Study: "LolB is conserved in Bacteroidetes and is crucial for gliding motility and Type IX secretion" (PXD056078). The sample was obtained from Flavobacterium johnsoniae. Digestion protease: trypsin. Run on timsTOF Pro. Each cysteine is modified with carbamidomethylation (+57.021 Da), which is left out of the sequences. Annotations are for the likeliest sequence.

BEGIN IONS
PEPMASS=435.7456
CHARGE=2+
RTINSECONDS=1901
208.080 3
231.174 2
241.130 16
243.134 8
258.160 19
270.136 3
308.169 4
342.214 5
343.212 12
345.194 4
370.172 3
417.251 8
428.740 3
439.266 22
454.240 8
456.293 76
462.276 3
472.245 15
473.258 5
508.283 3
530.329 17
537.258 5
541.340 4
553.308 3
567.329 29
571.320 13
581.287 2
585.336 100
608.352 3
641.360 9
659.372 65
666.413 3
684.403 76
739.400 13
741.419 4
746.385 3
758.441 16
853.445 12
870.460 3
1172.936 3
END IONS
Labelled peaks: 456.29 is y4; 585.34 is y5 +E; 684.40 is y6 +V; 739.40 is b6; 342.21 is y3-NH3; 439.27 is y4-NH3; 567.33 is y5-H2O; 258.16 is a2; 454.24 is int EPAR
ID: WVEPARL
How sure: 99%
Mods: none; Molecular formula: C41H63N11O10; Bonds covered: 4 of 6